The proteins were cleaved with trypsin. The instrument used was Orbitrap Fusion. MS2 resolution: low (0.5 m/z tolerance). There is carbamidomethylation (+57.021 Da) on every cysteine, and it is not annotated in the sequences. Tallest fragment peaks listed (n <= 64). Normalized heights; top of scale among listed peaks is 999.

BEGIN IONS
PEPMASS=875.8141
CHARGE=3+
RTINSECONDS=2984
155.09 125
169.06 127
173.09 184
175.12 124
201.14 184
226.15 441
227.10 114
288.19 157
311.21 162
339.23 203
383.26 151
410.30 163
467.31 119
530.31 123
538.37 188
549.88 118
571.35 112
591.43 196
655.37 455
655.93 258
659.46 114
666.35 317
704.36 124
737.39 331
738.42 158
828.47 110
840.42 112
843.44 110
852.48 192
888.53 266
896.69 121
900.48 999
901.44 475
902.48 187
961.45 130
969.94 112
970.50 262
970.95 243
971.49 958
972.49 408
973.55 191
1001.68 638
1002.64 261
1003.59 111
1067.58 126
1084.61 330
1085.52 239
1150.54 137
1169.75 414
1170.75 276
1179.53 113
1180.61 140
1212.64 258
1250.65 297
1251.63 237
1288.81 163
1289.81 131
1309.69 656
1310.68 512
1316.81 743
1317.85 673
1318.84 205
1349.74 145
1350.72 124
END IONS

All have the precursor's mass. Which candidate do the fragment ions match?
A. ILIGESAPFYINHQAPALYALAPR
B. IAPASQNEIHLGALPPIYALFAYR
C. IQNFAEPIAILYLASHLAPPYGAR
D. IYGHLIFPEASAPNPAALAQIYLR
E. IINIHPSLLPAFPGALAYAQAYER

It is E, IINIHPSLLPAFPGALAYAQAYER.

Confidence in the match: confident
Ions assigned:
| m/z | ion |
|---|---|
| 900.48 | y7 |
| 971.49 | y8 |
| 1316.81 | b12 |
| 1317.85 | b12 iso1 |
| 1309.69 | y12 |
| 1001.68 | b9 |
| 1310.68 | y12 iso1 |
| 901.44 | y7 iso1 |
| 655.37 | y12++ |
| 1169.75 | b11 |
| 972.49 | y8 iso1 |
| 737.39 | y6 |
| 1084.61 | y9 |
| 666.35 | y5 |
| 1170.75 | b11 iso1 |
| 888.53 | b8 |
| 1002.64 | b9 iso1 |
| 1212.64 | y11 |
| 1085.52 | y9 iso1 |
| 591.43 | b5 |
| 538.37 | y4 |
| 738.42 | y6 iso1 |
| 1067.58 | y9-NH3 |
| 175.12 | y1 |
| 467.31 | y3 |
| 549.88 | b10++ |
| 969.94 | y18++ |
| 828.47 | b16++ |